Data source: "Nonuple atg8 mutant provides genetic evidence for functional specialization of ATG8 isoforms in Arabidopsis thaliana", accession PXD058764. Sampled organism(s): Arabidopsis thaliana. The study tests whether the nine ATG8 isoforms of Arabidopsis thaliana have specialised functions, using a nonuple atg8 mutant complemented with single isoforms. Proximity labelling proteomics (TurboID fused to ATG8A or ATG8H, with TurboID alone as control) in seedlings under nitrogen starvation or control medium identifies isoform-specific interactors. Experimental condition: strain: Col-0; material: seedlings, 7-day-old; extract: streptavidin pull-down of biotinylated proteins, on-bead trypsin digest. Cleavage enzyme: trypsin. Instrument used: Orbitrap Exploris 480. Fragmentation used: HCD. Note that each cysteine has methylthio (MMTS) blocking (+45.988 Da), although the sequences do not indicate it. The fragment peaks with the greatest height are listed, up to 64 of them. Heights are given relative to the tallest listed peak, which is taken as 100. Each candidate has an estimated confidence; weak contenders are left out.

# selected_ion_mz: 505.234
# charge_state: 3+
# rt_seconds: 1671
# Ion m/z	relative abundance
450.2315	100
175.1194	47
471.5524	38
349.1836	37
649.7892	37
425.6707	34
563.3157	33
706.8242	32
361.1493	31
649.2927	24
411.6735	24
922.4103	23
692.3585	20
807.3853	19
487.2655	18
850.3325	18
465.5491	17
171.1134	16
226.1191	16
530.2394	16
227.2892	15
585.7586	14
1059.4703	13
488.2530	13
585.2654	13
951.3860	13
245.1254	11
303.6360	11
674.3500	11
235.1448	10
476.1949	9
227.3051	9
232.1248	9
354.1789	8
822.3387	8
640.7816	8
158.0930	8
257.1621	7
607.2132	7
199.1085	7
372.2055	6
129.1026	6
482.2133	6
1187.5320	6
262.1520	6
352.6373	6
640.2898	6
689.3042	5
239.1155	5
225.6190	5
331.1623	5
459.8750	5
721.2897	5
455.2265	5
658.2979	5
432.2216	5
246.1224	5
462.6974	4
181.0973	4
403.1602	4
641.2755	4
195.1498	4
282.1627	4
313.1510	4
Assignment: TPQQHDDELTSSR
Match confidence: confident
Not ruled out: none
Modifications: none | Elemental formula: C60H96N20O26 | Theoretical neutral mass: 1512.6805 Da | Neutral mass: 1512.680 Da | Order taken from the database: none
Peak assignments:
y4	450.2315
y1	175.1194
y12³⁺	471.5524
y3	349.1836
y11-NH3²⁺	649.7892
y5	563.3157
y12²⁺	706.8242
y11-H2O²⁺	649.2927
b7²⁺	411.6735
y8	922.4103
y6	692.3585
y7	807.3853
a2	171.1134
PQ internal	226.1191
y9²⁺	530.2394
y10-NH3²⁺	585.7586
y9	1059.4703
y10-H2O²⁺	585.2654
b8	951.3860
y2-NH3	245.1254
y6-H2O	674.3500
b8²⁺	476.1949
PQQ internal	354.1789
b7	822.3387
y1-NH3	158.0930
b2	199.1085
y10	1187.5320
y2	262.1520
b6-H2O	689.3042
y4²⁺	225.6190
PQQHDD internal	721.2897
b4	455.2265
y11²⁺	658.2979
y4-H2O	432.2216
b2-H2O	181.0973
b7-NH3²⁺	403.1602
y5²⁺	282.1627